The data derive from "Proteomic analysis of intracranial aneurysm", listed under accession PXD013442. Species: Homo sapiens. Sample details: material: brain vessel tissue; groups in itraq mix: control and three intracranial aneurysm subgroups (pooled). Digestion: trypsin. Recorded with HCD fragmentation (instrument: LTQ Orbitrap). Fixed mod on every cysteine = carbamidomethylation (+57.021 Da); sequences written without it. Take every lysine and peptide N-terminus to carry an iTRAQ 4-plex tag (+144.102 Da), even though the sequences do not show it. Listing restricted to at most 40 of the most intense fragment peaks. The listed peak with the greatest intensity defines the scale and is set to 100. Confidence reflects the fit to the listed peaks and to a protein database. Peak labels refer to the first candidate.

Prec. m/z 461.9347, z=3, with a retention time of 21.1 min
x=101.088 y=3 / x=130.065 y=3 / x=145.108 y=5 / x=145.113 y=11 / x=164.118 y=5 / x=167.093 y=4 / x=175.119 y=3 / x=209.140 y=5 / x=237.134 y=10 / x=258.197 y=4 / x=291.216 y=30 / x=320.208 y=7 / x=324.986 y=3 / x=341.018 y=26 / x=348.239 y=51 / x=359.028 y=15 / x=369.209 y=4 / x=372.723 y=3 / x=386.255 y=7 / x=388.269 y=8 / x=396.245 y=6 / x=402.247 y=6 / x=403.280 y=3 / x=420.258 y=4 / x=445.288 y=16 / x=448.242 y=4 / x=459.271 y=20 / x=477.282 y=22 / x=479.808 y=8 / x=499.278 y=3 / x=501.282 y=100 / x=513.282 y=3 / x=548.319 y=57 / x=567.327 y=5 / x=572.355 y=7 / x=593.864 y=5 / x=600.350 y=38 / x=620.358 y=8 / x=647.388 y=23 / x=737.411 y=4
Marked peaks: 291.22: y(1) +K, 348.24: y(2) +G, 477.28: y(3) +E, 548.32: y(4) +A, 647.39: y(5) +V, 258.20: b(1) +L, 386.26: b(2) +Q, 501.28: b(3) +D, 600.35: b(4) +V, 737.41: b(5) +H, 369.21: b(5)++, 459.27: y(3)-H2O, 572.36: a(4), 209.14: int VH-CO, 237.13: int VH
Potential peptides:
  LQDVHVAEGK (near certain)
Error: +4.4 ppm | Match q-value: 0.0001 | Protein match: Myosin light chain kinase, smooth muscle (MYLK, Q15746) | Residues: 1104-1113 | Taxon: Homo sapiens | Measured neutral mass: 1382.782 Da | Residues the ladder does not order: none